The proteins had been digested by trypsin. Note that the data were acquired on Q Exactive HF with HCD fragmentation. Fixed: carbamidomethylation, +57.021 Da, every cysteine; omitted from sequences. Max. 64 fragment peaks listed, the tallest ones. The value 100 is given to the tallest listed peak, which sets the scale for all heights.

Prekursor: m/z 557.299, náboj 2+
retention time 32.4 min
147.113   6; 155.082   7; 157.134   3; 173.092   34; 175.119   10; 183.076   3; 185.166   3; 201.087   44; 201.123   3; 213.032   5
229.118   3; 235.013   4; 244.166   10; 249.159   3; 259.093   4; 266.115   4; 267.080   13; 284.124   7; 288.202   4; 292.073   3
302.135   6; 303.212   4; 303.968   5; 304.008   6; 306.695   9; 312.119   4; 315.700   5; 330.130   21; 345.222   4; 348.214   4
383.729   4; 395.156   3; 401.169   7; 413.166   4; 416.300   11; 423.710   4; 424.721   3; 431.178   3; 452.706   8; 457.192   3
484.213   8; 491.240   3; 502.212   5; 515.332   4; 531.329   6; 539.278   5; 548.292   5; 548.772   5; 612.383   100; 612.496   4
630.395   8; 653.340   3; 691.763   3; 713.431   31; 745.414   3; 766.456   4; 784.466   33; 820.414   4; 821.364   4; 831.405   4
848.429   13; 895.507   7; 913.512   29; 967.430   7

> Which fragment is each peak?
- y(1), 175.119
- y(3), 345.222
- y(5), 515.332
- y(6), 612.383
- y(6)^2+, 306.695
- y(7), 713.431
- y(8), 784.466
- y(9), 913.512
- b(2), 201.087
- b(3), 330.130
- b(4), 401.169
- b(5), 502.212
- y(7)-18^2+, 348.214
- y(8)-18, 766.456
- y(8)-18^2+, 383.729
- y(9)-18, 895.507
- b(2)-18, 183.076
- b(3)-18, 312.119
- a(2), 173.092
- a(3), 302.135
- precursor-18^2+, 548.292
- EE internal, 259.093
- EEAT internal, 431.178

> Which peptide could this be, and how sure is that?
AEEATPVAAVR [confident, 99%]

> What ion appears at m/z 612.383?
mz=612.383; ion=y(6); description=the last 6 residues (PVAAVR), charge 1+

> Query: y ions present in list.
y1, y3, y5, y6, y7, y8 and y9.

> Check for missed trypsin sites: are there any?
No missed cleavages.

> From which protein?
Protein 4.1 (EPB41L3, E1B7S3), residues 490 to 500.